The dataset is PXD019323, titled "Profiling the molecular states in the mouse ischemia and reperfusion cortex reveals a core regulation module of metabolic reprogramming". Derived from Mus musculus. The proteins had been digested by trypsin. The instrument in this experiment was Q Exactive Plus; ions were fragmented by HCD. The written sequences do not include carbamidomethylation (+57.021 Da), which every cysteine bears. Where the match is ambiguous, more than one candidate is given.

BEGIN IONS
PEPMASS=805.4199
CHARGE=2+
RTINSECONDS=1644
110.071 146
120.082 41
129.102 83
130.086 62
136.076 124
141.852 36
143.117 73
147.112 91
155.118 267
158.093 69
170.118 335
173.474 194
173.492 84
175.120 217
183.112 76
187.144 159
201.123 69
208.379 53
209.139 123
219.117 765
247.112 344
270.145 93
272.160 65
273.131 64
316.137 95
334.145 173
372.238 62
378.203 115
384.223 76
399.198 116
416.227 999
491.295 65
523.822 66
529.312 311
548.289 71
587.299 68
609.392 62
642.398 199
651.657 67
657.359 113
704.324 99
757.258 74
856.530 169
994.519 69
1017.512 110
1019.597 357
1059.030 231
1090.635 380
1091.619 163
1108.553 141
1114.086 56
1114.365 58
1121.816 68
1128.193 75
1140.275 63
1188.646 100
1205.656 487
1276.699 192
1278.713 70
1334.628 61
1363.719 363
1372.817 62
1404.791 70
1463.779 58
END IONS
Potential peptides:
1) M(+15.99)VSADAYK(+86.04)IIPGSR [high, 90%]
Modified residues: oxidation on M1 and hydroxyisobutyrylation on K8 | Monoisotopic mass: 1608.8181 Da | Precursor mass error: +4.4 ppm | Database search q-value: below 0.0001 | Protein match: 2',3'-cyclic-nucleotide 3'-phosphodiesterase (Cnp, P16330) | Location: 80-93 | Species: Mus musculus | Neutral mass: 1608.825 Da
Explained peaks: Y immonium at 136.08, y1-NH3 at 158.09, y1 at 175.12, b2-CH4SO at 183.11, a2 at 219.12, b2 at 247.11, b3-CH4SO at 270.15, b3-H2O at 316.14, b3 at 334.15, int(YK(+86.04)) at 378.20, y4-NH3 at 399.20, y4 at 416.23, y5 at 529.31, y6 at 642.40, y7 at 856.53, y8 at 1019.60, y9 at 1090.64, y10-NH3 at 1188.65, y10 at 1205.66, y11 at 1276.70, y12 at 1363.72